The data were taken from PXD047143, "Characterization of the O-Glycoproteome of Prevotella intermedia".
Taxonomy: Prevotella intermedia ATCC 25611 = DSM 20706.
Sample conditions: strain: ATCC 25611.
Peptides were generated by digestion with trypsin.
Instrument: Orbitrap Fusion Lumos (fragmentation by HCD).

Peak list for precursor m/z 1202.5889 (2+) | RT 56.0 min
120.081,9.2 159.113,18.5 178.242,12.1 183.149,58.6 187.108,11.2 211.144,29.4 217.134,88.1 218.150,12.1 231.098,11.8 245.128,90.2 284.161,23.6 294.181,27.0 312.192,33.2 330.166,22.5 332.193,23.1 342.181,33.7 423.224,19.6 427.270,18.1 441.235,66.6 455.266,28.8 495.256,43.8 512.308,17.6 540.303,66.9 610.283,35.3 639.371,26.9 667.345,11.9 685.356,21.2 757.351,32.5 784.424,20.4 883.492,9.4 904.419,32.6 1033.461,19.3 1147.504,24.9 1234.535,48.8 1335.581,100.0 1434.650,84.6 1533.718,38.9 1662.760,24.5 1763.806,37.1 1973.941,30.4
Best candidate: SVPFPITEVVTSNEFFDYNAK, 99%
Modified residues: none
Molecular formula: C112H162N24O35
Theoretical neutral mass: 2403.1634 Da
Mass error: -0.1 ppm
Share of listed intensity explained: 92%
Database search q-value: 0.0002
Residues whose order the peaks leave open: S1-V2, P5-I6, A20-K21
Peak annotations: 120.081 [immonium F] | 159.113 [a(2)] | 183.149 [PI-CO internal] | 187.108 [b(2)] | 211.144 [PI internal] | 217.134 [PF-CO internal] | 218.150 [y(2)] | 231.098 [TE internal] | 245.128 [PF internal] | 284.161 [b(3)] | 294.181 [PIT-H2O internal] | 312.192 [PIT internal] | 330.166 [TEV internal] | 332.193 [y(3)] | 342.181 [PFP internal] | 441.235 [PITE internal] | 455.266 [PFPI internal] | 495.256 [y(4)] | 540.303 [PITEV internal] | 610.283 [y(5)] | 639.371 [PITEVV internal] | 685.356 [PFPITE internal] | 757.351 [y(6)] | 904.419 [y(7)] | 1033.461 [y(8)] | 1147.504 [y(9)] | 1234.535 [y(10)] | 1335.581 [y(11)] | 1434.650 [y(12)] | 1533.718 [y(13)] | 1662.760 [y(14)] | 1763.806 [y(15)] | 1973.941 [y(17)]